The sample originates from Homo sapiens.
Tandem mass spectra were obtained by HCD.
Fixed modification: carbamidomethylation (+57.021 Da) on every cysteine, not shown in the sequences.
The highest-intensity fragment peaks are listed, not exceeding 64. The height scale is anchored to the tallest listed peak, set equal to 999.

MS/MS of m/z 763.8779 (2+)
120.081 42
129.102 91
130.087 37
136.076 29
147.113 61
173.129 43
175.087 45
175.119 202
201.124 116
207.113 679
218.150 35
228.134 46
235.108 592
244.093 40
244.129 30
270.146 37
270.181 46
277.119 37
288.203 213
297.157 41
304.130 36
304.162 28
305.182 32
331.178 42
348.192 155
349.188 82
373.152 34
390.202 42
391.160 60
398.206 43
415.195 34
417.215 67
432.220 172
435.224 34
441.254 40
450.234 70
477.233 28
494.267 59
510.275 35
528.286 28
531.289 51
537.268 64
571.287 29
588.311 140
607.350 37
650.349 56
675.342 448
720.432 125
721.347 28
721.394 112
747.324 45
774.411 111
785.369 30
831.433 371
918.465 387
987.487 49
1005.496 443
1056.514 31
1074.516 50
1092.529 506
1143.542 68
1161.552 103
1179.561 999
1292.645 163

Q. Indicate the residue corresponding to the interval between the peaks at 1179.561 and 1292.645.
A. With a residue mass of 113.084, leucine or isoleucine (L/I) matches the gap of 113.084.

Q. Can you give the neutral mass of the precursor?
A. 1525.741 Da, calculated as (m/z − 1.00728) × 2.

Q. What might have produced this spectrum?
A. SFISSSSGVSGVGAER, probability 99%

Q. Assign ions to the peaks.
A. 120.081 = imm. F, 173.129 = internal-IS-CO, 175.119 = y(1), 201.124 = internal-IS, 207.113 = a(2), 228.134 = internal-VGA, 235.108 = b(2), 244.129 = internal-SGV, 304.162 = y(2), 348.192 = b(3), 415.195 = y(4)-NH3, 417.215 = b(4)-H2O, 432.220 = y(4), 435.224 = b(4), 531.289 = y(5), 571.287 = y(6)-NH3, 588.311 = y(6), 675.342 = y(7), 774.411 = y(8), 831.433 = y(9), 918.465 = y(10), 987.487 = y(11)-H2O, 1005.496 = y(11), 1074.516 = y(12)-H2O, 1092.529 = y(12), 1161.552 = y(13)-H2O, 1179.561 = y(13), 1292.645 = y(14)